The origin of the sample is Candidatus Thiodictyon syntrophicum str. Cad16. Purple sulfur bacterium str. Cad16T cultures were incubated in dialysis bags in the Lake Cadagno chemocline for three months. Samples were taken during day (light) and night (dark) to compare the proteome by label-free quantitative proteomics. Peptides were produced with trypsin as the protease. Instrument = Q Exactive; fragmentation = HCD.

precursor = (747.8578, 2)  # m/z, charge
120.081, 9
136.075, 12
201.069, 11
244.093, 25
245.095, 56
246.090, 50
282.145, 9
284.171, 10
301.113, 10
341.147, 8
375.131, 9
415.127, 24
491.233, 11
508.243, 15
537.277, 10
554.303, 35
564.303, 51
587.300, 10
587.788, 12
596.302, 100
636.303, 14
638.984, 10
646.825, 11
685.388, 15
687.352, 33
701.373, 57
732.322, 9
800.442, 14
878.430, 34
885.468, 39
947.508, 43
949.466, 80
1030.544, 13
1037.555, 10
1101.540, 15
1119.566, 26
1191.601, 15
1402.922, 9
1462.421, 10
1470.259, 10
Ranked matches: {"DSTPM(+15.99)FVFGVNHK": "99%"}
PTMs: oxidation on M5; Error: +2.5 ppm; Explained intensity: 41%; Cleavages seen: 7 of 12; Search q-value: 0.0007; Protein match: Glyceraldehyde-3-phosphate dehydrogenase (THSYN_04820, A0A2K8U5N0); Protein positions: 126-138; Stretches of unproven order: D1-S2, P4-M5, G9-N11, H12-K13
Peaks accounted for:
120.081	Imm-F
284.171	y2
491.233	internal PM(+15.99)FV
537.277	y5-NH3
554.303	y5
564.303	y10-CH4SO++
587.788	y10-NH3++
596.302	y10++
646.825	y11++
701.373	y6
800.442	y7
947.508	y8
1030.544	y9-CH4SO
1191.601	y10
Looks chimeric with: MNEGLAEIQDM(+15.99)VK [z=2] - b2 246.090, b3 375.131, y4 508.243, y5 636.303, y7 878.430, y8 949.466, y10 1119.566